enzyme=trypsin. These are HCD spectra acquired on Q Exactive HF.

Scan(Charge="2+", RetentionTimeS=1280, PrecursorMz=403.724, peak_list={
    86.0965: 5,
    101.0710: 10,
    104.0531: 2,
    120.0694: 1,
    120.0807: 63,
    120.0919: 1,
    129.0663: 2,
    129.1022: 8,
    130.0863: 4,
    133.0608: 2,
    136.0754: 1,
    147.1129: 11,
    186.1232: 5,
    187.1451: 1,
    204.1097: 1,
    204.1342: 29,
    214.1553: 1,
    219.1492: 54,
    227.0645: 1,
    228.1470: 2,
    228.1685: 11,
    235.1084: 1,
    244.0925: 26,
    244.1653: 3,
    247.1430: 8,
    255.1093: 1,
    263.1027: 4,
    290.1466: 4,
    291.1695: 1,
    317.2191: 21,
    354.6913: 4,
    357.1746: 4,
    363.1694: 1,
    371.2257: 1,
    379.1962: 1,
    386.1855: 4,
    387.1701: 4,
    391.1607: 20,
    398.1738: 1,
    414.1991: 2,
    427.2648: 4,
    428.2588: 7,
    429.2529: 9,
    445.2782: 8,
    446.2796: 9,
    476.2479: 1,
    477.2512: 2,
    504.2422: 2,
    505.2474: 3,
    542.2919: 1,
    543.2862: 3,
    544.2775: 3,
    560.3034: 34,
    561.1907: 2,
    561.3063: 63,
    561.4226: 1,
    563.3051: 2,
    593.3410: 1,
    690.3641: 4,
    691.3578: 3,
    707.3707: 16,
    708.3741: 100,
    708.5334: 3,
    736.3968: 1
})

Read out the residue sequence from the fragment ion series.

The precursor has m/z 403.724 and charge 2+, which gives a neutral mass of 805.433 Da.

y-ion ladder, read starting at the C-terminus, from H2O plus a proton (19.018):
y1 147.1129: +128.0951 = K
y2 204.1342: +57.0213 = G
y3 317.2191: +113.0849 = L/I
y4 445.2782: +128.0591 = Q
y5 560.3034: +115.0252 = D
y6 707.3707: +147.0673 = F
Step from the final y ion to the whole peptide (MH+): 99.07 = V

The matching sequence is VFDQIGK, which has a calculated mass of 805.433 Da. Telling L from I takes more than these masses.

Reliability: 99%
Peak assignments: F immonium (120.08); a2 (219.15); y5 (560.30); y2 (204.13); internal DQ (244.09); y3 (317.22); internal FDQ (391.16); y6 (707.37); y1 (147.11); Q immonium (101.07); b2 (247.14); y1-H2O (129.10); y4 (445.28); L/I immonium (86.10); y2-H2O (186.12); internal DQI (357.17); y4-H2O (427.26); y1-NH3 (130.09); internal FD (263.10); internal FDQI (504.24); internal DQIG (414.20); y5-H2O (542.29); internal FD-CO (235.11)